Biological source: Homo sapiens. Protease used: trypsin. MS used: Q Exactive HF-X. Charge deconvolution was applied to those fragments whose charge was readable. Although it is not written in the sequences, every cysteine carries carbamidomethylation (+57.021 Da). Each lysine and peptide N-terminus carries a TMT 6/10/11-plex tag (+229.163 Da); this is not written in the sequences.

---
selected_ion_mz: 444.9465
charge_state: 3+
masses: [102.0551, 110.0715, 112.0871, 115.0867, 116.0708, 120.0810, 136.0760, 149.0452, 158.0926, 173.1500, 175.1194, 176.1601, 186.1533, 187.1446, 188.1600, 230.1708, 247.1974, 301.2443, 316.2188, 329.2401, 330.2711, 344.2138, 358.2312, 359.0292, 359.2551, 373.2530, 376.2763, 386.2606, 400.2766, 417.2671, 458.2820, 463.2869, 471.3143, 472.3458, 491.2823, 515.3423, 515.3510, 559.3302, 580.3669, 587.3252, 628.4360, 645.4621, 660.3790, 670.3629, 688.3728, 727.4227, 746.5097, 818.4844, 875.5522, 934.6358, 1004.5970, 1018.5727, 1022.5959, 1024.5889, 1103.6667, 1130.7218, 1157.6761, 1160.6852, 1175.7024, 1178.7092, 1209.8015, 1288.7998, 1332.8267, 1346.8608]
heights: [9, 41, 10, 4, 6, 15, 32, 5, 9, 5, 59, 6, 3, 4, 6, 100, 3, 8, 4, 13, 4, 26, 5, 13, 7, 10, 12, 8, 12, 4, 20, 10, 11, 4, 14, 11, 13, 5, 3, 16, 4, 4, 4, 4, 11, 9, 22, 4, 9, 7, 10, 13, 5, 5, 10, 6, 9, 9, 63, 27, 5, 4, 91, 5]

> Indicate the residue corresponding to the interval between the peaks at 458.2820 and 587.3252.
The step is 129.0432; glutamate (E) has residue mass 129.0426 and matches it.

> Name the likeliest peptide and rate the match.
VEETLKR
Certainty: very high, 99%
Close rivals: none in contention

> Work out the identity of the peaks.
102.0551 E immonium
112.0871 R-NH3 immonium
158.0926 y1-NH3+
175.1194 y1+
230.1708 whole tag
301.2443 a1+
329.2401 b1+
458.2820 b2+
515.3510 y2-NH3+
559.3302 a3+
587.3252 b3+
628.4360 y3-NH3+
645.4621 y3+
660.3790 a4+
670.3629 b4-H2O+
688.3728 b4+
746.5097 y4+
875.5522 y5+
1004.5970 y6+
1332.8267 p+

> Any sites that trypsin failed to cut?
1; cleavage was missed after K6.

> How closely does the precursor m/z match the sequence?
Calculation gives m/z 444.9466, hence an error of -0.1 ppm.

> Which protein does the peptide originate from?
Probable ATP-dependent RNA helicase DDX49 (DDX49, Q9Y6V7), residues 447 to 453 (shared; other genes: 2).

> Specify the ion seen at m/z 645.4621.
The ion at m/z 645.4621 is y3+, corresponding to the last 3 residues (LKR), charge 1+.